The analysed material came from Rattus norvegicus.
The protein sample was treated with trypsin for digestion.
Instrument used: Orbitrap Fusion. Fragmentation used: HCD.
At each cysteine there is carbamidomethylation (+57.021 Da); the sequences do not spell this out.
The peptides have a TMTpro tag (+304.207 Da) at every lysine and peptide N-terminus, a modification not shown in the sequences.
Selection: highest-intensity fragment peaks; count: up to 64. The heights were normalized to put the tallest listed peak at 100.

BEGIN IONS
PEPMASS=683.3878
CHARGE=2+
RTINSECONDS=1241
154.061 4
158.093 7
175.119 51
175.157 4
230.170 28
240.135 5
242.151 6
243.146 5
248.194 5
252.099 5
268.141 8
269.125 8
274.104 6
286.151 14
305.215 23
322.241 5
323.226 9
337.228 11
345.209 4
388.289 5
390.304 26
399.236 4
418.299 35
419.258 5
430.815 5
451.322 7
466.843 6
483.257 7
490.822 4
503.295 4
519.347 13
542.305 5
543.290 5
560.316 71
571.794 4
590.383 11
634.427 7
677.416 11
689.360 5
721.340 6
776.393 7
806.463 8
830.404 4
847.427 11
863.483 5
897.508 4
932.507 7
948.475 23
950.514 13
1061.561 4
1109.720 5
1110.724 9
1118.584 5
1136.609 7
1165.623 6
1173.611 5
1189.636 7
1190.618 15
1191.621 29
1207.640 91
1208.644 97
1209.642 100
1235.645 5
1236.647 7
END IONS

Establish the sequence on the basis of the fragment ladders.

The precursor appears at m/z 683.3878 with charge 2+; its neutral mass is 1364.761 Da.

Beginning at water plus a proton (19.018), read the y ions from the C-terminus:
y1 175.119: +156.101 = R
y(n) 503.295: +328.176 = a stretch that the mass alone does not identify
y(n) 560.316: +57.021 = G
y(n) 689.360: +129.044 = E
y(n) 776.393: +87.033 = S
y(n) 847.427: +71.034 = A
y(n) 948.475: +101.048 = T
Remaining mass between the last y ion and MH+: 417.29 = L/I with the terminal +304.21

b-ion series, N-terminus onward, starting at 1.007 (a proton):
b1 418.299: +417.292 = L/I with the terminal +304.21
b2 519.347: +101.048 = T
b3 590.383: +71.036 = A
b4 677.416: +87.033 = S
b5 806.463: +129.047 = E
b6 863.483: +57.020 = G
b7 950.514: +87.031 = S
Gap from the last b ion to MH+ - H2O: 397.24 = a stretch that the mass alone does not identify

Across the two ladders, b 950.514 to the complement of y 175.119: 241.14 = a gap that fits L/I + Q (order open)

Combined: LTASEGS{241.14}R. These steps give only the mass of each gap. L stands for leucine or isoleucine, which have the same mass.

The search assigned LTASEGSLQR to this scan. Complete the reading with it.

241.14 Da is LQ, whose residues add up to 241.143.
Whole peptide: calculated 1364.758 Da, measured 1364.761.

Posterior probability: 99%
Ion assignments: [(158.093, "y1-NH3"), (175.119, "y1"), (274.104, "internal SEG"), (286.151, "y2-NH3"), (305.215, "intact tag"), (390.304, "a1"), (399.236, "y3-NH3"), (418.299, "b1"), (503.295, "y4"), (519.347, "b2"), (542.305, "y5-H2O"), (543.290, "y5-NH3"), (560.316, "y5"), (590.383, "b3"), (677.416, "b4"), (689.360, "y6"), (776.393, "y7"), (806.463, "b5"), (830.404, "y8-NH3"), (847.427, "y8"), (863.483, "b6"), (932.507, "b7-H2O"), (948.475, "y9"), (950.514, "b7")]